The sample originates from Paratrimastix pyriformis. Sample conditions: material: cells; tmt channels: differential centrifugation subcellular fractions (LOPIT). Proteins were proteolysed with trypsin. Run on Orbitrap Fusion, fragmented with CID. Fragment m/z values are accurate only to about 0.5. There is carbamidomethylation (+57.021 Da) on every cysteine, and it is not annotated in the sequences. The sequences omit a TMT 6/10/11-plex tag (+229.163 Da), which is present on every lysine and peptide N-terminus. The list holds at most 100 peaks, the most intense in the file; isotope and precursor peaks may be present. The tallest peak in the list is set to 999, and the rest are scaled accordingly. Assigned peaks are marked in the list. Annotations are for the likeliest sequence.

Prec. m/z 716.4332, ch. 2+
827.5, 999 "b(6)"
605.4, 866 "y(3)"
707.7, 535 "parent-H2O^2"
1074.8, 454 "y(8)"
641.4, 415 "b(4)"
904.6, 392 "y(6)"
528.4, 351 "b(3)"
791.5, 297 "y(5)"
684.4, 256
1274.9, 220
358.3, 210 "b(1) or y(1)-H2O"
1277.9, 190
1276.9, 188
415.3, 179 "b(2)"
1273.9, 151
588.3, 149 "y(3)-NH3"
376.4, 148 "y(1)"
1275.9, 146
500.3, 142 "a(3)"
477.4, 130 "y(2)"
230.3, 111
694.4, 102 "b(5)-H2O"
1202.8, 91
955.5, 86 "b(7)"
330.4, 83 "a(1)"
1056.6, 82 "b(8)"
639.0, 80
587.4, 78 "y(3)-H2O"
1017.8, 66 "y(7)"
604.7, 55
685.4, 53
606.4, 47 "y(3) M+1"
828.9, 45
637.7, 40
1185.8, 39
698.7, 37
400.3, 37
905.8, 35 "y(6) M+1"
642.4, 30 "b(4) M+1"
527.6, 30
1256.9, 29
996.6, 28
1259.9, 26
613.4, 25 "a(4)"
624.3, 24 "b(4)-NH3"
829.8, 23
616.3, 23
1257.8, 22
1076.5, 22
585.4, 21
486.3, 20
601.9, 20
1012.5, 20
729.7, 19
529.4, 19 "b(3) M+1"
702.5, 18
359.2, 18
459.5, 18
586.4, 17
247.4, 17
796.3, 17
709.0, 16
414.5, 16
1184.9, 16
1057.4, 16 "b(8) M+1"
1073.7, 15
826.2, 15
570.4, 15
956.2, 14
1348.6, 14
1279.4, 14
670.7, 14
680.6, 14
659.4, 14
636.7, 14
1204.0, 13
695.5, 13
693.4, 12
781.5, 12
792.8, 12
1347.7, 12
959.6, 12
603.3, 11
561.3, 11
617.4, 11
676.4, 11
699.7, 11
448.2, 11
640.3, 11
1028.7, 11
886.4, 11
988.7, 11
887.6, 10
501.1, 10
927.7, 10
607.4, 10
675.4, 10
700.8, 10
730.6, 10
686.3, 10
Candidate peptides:
#1 QGILADQTK: very strong
Modifications: only the fixed ones
Calculated mass: 1430.8499 Da
Share of listed intensity explained: 70%
Bonds covered: 7 of 8
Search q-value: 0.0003
From protein: Ubiquitin carboxyl-terminal hydrolase 47 (PAPYR_2406, A0ABQ8UQC4)
Organism: Paratrimastix pyriformis
Measured neutral mass: 1430.852 Da